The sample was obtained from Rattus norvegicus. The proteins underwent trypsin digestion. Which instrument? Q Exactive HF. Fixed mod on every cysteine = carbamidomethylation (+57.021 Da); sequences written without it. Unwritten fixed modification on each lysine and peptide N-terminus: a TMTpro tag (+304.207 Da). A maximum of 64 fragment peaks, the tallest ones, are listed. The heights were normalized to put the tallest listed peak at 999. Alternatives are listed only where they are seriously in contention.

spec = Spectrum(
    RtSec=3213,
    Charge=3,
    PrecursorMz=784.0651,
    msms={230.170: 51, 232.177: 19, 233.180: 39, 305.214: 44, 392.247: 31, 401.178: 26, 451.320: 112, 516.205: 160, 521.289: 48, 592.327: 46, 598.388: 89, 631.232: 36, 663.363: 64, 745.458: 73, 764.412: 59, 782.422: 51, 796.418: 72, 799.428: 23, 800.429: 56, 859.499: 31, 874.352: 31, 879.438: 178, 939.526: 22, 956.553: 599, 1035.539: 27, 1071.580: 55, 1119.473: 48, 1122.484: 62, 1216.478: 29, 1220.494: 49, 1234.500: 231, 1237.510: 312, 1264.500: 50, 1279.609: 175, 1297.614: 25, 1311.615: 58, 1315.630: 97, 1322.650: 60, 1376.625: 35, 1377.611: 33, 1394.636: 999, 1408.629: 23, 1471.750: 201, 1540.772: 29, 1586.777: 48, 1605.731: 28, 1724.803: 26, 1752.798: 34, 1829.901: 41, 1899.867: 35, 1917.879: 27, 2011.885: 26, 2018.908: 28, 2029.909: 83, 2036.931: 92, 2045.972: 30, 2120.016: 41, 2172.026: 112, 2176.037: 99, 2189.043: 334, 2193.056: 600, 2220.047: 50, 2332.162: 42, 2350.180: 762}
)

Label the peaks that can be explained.
451.320 y1 +K
598.388 y2 +F
745.458 y3 +F
859.499 y4 +N
956.553 y5 +P
1071.580 y6 +D
1471.750 y9 +RED
1586.777 y10 +D
1829.901 y13 +AAT
392.247 b1 +S
521.289 b2 +E
592.327 b3 +A
663.363 b4 +A
764.412 b5 +T
879.438 b6 +D
1035.539 b7 +R
1279.609 b9 +ED
1394.636 b10 +D
1605.731 b12 +PN
1752.798 b13 +F
1899.867 b14 +F
939.526 y5-17
1376.625 b10-18
1377.611 b10-17
1724.803 a13
2350.180 precursor
401.178 int. DRE
516.205 int. DRED
305.214 tag ion

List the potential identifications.
SEAATDREDDPNFFK
Confidence in the match: 99%

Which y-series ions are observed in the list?
y1, y2, y3, y4, y5, y6, y9, y10 and y13.

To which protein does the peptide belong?
Glutamate dehydrogenase 1, mitochondrial (Glud1, P10860), residues 54 to 68.